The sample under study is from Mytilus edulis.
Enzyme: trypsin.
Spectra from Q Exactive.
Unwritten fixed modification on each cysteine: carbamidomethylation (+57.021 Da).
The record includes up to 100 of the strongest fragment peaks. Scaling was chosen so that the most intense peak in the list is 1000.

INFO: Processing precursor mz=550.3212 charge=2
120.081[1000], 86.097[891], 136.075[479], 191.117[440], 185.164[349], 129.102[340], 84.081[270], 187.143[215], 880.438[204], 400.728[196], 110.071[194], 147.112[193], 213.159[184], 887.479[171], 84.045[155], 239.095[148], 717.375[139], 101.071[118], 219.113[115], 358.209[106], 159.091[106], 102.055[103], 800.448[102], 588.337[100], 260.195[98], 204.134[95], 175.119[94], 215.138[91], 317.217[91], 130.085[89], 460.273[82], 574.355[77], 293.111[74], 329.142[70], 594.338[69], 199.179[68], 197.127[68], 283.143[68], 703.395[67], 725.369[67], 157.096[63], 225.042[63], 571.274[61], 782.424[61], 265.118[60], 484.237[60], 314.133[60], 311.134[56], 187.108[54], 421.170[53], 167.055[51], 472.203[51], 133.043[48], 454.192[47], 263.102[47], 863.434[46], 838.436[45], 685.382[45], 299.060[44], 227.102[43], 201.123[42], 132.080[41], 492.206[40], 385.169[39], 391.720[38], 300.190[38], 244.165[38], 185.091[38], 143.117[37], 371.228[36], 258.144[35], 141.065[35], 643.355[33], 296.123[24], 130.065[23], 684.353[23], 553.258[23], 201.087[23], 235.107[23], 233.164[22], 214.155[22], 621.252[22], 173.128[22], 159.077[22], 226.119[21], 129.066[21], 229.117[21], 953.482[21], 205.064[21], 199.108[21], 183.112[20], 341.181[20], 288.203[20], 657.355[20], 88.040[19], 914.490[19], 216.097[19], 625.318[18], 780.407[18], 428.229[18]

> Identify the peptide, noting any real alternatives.
IVSPESAVIGK (confidence 99%)

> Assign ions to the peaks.
  84.045 immonium E-H2O
  84.081 immonium K-NH3
  86.097 immonium L/I
  102.055 immonium E
  129.102 y1-H2O
  130.085 y1-NH3
  147.112 y1
  185.164 a2
  187.108 y2-NH3
  204.134 y2
  213.159 b2
  244.165 y5++
  258.144 int(SAV)
  296.123 int(SPE-H2O)
  300.190 b3
  314.133 int(SPE)
  317.217 y3
  371.228 int(SAVI)
  385.169 int(PESA)
  391.720 y8-H2O++
  400.728 y8++
  484.237 int(PESAV)
  574.355 y6
  684.353 b7
  685.382 y7-H2O
  703.395 y7
  800.448 y8
  887.479 y9

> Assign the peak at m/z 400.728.
Peak at m/z 400.728, assigned y8++: the last 8 residues (PESAVIGK), charge 2+.

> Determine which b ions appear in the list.
b2, b3 and b7.

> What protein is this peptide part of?
VWA7 N-terminal domain-containing protein (MEDL_55518, A0A8S3UQD6), residues 387 to 397.